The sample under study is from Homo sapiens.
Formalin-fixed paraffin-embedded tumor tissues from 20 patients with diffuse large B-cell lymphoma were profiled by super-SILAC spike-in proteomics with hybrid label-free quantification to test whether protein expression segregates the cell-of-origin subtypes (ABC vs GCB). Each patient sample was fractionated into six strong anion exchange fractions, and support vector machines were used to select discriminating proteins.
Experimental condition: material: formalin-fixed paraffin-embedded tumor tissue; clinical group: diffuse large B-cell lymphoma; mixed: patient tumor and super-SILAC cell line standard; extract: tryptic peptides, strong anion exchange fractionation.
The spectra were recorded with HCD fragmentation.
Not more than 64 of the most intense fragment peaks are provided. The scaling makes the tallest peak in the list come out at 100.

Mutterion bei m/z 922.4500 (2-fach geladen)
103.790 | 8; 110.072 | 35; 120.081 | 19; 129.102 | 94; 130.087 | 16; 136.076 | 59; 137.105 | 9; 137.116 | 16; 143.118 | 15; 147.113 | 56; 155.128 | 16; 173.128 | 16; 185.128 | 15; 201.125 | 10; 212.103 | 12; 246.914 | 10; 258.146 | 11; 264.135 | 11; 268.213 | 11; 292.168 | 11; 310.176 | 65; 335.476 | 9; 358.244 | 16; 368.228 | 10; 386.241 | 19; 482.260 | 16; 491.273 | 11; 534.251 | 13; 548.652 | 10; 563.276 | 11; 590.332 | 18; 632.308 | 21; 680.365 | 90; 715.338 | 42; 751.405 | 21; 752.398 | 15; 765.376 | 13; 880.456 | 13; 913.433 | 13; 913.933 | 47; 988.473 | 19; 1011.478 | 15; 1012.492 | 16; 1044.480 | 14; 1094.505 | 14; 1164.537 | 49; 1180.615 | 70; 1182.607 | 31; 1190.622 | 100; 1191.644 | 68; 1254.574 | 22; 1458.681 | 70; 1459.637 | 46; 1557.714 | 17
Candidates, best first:
- KSAVGFNEMEAPTTAYK 99%
Modified residues: none | Molecular formula: C81H126N20O27S | Mass error: +1.8 ppm | Intensity explained: 52% | Bonds covered: 10 of 16 | From protein: Hematopoietic lineage cell-specific protein (HCLS1, P14317) | Observed mass: 1842.885 Da
Annotation: 129.102 y1-H2O; 680.365 y6; 1458.681 y13; 310.176 y2; 136.076 imm. Y; 147.113 y1; 1164.537 b11; 913.933 prec-NH3²⁺; 1254.574 y11; 751.405 y7; 386.241 b4; 120.081 imm. F; 590.332 b6; 1557.714 y14; 358.244 a4; 130.087 y1-NH3; 482.260 y4; 1011.478 y9; 880.456 y8; 913.433 prec-H2O²⁺; 292.168 y2-H2O; 258.146 int(SAV); 368.228 b4-H2O